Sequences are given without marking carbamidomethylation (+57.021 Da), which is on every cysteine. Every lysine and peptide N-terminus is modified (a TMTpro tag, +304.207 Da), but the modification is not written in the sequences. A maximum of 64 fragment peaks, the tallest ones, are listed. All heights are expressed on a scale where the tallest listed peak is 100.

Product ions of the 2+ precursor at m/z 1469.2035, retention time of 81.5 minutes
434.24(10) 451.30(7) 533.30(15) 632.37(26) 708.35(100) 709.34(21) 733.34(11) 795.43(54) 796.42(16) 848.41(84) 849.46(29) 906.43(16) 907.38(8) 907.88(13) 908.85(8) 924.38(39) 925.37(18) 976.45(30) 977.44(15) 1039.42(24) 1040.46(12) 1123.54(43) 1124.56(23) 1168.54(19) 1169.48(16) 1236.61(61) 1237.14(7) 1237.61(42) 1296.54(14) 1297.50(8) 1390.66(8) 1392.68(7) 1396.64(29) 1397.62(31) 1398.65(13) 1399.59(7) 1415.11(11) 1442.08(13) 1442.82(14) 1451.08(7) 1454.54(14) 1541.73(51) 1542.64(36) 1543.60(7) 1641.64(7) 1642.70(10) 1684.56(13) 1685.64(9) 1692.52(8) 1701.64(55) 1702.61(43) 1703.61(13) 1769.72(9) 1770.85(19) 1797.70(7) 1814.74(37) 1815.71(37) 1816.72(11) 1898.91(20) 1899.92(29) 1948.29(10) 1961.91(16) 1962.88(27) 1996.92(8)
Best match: EVVTDQFLCSGTQEDESPCK 99%
Molecular formula: C111[13C]14H199N27[15N]4O45S2; Theoretical neutral mass: 2936.4029 Da; Precursor mass error: -3.6 ppm; Explained intensity: 82%; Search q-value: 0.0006; Measured neutral mass: 2936.392 Da; Stretches of unproven order: P18-C19
What each peak is: b1 434.24, y1 451.30, b2 533.30, b3 632.37, y3 708.35, y3 isotope 709.34, b4 733.34, y4 795.43, y4 isotope 796.42, b5 848.41, b5 isotope 849.46, y5-H2O 906.43, y13++ 907.88, y5 924.38, y5 isotope 925.37, b6 976.45, b6 isotope 977.44, y6 1039.42, y6 isotope 1040.46, b7 1123.54, b7 isotope 1124.56, y7 1168.54, y7 isotope 1169.48, b8 1236.61, y8 1296.54, y8 isotope 1297.50, b9 1396.64, y9 1397.62, y9 isotope 1398.65, y10 1454.54, y11 1541.73, y11 isotope 1542.64, b12 1641.64, y12 1701.64, y12 isotope 1702.61, b13 1769.72, y13-NH3 1797.70, y13 1814.74, y13 isotope 1815.71, b14 1898.91, b14 isotope 1899.92, y14 1961.91, b15-NH3 1996.92

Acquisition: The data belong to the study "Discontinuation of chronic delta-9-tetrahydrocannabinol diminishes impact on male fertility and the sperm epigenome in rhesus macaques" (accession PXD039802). The sample derives from Macaca mulatta. The sample: run type: fraction series; material: seminal fluid; mixed conditions: pre-THC, moderate THC, heavy THC and post-discontinuation samples plus pooled reference. Peptides were produced with trypsin as the protease. The mass spectrometer used for acquisition was Orbitrap Fusion. Fragment masses are of low resolution, good to about 0.5 m/z.